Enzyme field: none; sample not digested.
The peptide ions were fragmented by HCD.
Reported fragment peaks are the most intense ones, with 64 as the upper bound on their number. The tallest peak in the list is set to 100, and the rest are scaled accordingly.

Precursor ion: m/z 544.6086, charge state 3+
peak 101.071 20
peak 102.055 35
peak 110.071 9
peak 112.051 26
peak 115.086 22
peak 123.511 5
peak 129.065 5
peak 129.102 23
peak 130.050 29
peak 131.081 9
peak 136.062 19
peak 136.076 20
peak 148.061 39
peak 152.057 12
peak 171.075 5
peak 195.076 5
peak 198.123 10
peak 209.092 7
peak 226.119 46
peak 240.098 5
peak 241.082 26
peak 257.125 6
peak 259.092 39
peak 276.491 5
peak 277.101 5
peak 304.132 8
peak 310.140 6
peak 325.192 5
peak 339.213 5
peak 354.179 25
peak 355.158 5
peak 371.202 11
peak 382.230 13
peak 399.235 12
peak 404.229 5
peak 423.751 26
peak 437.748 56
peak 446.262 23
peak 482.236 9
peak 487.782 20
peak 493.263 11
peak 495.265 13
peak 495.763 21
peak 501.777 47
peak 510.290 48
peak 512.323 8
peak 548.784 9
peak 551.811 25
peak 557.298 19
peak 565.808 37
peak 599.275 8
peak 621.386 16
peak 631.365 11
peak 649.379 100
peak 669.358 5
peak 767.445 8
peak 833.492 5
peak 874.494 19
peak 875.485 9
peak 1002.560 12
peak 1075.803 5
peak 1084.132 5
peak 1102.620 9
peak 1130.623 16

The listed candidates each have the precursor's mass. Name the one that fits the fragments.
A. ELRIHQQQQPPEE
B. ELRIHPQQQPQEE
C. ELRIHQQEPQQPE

B, which is ELRIHPQQQPQEE.

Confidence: 0.99
What each peak is: 148.061 y1+, 277.101 y2+, 399.235 b3+, 512.323 b4+, 649.379 b5+, 325.192 b5++, 874.494 b7+, 437.748 b7++, 1002.560 b8+, 501.777 b8++, 1130.623 b9+, 565.808 b9++, 130.050 y1-H2O+, 259.092 y2-H2O+, 631.365 b5-H2O+, 493.263 b8-NH3++, 557.298 b9-NH3++, 669.358 b11-H2O++, 102.055 a1+, 621.386 a5+, 1102.620 a9+, 198.123 internal PQ-CO, 226.119 internal PQ, 257.125 internal QQ, 354.179 internal PQQ, 482.236 internal PQQQ, 101.071 imm Q, 110.071 imm H